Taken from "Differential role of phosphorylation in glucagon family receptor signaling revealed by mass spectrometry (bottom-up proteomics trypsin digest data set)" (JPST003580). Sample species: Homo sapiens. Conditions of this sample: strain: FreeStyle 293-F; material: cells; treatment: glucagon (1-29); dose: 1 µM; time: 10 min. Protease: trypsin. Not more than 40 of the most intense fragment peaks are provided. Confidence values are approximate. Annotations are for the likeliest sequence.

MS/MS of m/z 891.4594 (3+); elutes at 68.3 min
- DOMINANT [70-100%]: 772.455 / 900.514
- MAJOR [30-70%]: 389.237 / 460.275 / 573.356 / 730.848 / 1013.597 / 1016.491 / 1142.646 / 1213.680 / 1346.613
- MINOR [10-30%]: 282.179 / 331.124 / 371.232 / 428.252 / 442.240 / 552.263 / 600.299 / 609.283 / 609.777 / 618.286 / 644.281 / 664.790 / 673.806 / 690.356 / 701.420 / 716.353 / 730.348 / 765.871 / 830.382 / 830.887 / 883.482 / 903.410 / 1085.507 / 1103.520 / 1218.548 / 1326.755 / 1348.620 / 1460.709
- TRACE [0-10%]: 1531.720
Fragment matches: b2-NH3 at 282.179, internal SDQ at 331.124, y3-H2O at 371.232, y3 at 389.237, b3 at 428.252, y4 at 460.275, b10 2+ at 552.263, y5 at 573.356, b5 at 600.299, b11 2+ at 609.777, b12 2+ at 673.806, y6 at 701.420, b13 2+ at 730.348, b14 2+ at 765.871, y7 at 772.455, b15 2+ at 830.382, b15 2+ isotope at 830.887, y8-NH3 at 883.482, y8 at 900.514, b8 at 903.410, y9 at 1013.597, b9 at 1016.491, b10-H2O at 1085.507, b10 at 1103.520, y10 at 1142.646, y11 at 1213.680, b11 at 1218.548, y12 at 1326.755, b12 at 1346.613
Possible sequences:
1) (+57.02)-KLEGDSTDLSDQIAELQAQIAELK [65%]
2) KLE(+57.02)GDSTDLSDQIAELQAQIAELK [5%]
Too few site-determining ions to place the modification firmly.
Observed mass: 2671.356 Da